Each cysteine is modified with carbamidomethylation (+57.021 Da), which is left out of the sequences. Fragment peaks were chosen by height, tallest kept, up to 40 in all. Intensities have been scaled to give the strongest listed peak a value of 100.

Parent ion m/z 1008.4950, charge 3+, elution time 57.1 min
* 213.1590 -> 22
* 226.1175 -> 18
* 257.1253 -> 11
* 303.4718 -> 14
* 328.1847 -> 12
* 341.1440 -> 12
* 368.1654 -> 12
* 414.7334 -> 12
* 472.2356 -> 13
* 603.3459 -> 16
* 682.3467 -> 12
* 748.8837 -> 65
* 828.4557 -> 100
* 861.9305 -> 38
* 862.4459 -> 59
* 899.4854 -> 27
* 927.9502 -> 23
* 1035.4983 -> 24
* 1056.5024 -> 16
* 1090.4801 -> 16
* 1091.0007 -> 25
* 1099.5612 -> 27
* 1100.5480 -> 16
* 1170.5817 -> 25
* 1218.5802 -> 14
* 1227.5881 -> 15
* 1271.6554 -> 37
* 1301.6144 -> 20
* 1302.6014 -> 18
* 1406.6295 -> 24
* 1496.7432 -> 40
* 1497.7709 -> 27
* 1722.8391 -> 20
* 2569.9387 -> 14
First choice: IVDSGVQQQTNMPEPQTAEAAPQQAEKK
Reliability: 90%
Formula: C126H207N37O47S
Theoretical neutral mass: 3022.4666 Da
Cleavages seen: 11 of 27
Species: Bacillus atrophaeus
Order not shown by the fragments: I1-V2, S4-G5, V6-N11, P13-E14, P15-Q16, T17-A18, E19-A20, P22-Q23, Q24-K28
Peak labels:
828.4557,y7
748.8837,y14 2+
1496.7432,y14
861.9305,y16 2+
1271.6554,y12
899.4854,y8
1099.5612,y10
1170.5817,b11
213.1590,b2
1722.8391,y16
1301.6144,b12
226.1175,int. PQ
603.3459,y5
1218.5802,y22-NH3 2+
472.2356,b5
414.7334,y7 2+
328.1847,b3
682.3467,b7-NH3
257.1253,int. QQ

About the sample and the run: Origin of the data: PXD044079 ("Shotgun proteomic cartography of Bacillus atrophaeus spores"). The sample was taken from Bacillus atrophaeus ATCC 9372. Sample details: strain: ATCC 9372; material: spores; extract: SDS-PAGE single band, trypsin digest. enzyme=trypsin. These spectra were measured on Q Exactive HF.